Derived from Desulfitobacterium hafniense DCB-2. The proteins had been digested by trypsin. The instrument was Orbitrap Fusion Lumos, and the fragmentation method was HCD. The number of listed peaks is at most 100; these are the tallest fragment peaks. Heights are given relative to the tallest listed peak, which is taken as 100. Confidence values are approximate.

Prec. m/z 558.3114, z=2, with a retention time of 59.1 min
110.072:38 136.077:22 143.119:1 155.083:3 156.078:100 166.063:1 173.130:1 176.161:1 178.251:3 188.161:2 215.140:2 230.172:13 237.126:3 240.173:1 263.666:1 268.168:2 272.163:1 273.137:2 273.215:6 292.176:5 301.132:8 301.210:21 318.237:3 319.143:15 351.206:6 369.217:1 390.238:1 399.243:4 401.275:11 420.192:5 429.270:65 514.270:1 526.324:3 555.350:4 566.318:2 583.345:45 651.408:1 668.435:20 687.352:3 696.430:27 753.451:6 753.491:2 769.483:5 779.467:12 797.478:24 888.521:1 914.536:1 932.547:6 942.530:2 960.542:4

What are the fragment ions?
mz,ion
110.072,H immonium
136.077,Y immonium
155.083,int. PG
156.078,y1
215.140,int. IT
230.172,whole tag
268.168,int. PGI
272.163,int. GIT
273.215,a1
301.132,y2-18
301.210,b1
319.143,y2
369.217,int. PGIT
401.275,a2
420.192,y3
429.270,b2
526.324,b3
555.350,a4
566.318,b4-17
583.345,b4
668.435,a5
687.352,y6
696.430,b5
769.483,a6
779.467,b6-18
797.478,b6
932.547,a7
942.530,b7-18
960.542,b7

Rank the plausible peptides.
(tmt)-AQPGITYH
Confidence: confident